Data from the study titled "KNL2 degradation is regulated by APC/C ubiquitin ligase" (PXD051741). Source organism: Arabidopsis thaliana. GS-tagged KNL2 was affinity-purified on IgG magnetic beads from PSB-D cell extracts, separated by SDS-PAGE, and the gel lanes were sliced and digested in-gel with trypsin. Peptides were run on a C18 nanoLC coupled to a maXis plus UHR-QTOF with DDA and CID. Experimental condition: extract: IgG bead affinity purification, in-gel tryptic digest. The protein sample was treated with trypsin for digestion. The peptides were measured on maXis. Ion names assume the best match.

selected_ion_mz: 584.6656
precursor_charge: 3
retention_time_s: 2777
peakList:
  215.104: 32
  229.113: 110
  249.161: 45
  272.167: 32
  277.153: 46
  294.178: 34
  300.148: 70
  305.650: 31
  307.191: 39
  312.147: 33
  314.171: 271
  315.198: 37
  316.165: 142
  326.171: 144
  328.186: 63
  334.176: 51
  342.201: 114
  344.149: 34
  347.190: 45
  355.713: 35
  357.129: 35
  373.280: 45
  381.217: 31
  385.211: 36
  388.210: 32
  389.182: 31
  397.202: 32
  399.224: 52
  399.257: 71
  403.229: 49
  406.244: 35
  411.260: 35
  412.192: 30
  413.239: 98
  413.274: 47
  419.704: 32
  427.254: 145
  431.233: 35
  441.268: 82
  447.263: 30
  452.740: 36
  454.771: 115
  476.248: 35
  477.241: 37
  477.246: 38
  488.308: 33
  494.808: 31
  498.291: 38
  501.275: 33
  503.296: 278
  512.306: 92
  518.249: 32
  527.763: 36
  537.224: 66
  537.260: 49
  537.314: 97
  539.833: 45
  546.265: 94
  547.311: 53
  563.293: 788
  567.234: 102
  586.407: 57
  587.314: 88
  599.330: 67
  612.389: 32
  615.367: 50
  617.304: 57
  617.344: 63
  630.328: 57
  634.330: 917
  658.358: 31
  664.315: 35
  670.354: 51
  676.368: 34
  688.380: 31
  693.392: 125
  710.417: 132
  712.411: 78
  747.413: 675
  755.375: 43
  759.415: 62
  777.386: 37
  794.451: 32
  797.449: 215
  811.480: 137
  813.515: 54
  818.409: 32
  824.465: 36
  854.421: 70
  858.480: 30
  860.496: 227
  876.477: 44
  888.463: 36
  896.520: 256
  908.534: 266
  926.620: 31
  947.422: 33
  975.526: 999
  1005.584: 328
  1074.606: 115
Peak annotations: y9 (1005.584), y9^2 (503.296), y8 (908.534), b3-H2O (316.165), y7 (811.480), y8^2 (454.771), b6-H2O (587.314), PPPAHV internal (599.330), b3 (334.176), y2-NH3 (277.153), y7^2 (406.244), b7 (676.368), y2 (294.178), y7-NH3 (794.451), b7-H2O (658.358), b4 (447.263)
Proposed sequence: VSFITGAAPPPAHVIFK, probability 0.90
Precursor error: -1.2 ppm; Share of listed intensity explained: 17%; Cleavages seen: 7 of 16; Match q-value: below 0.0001; Observed mass: 1750.975 Da; Stretches of unproven order: V1-F3, T5-A7, P11-I15, F16-K17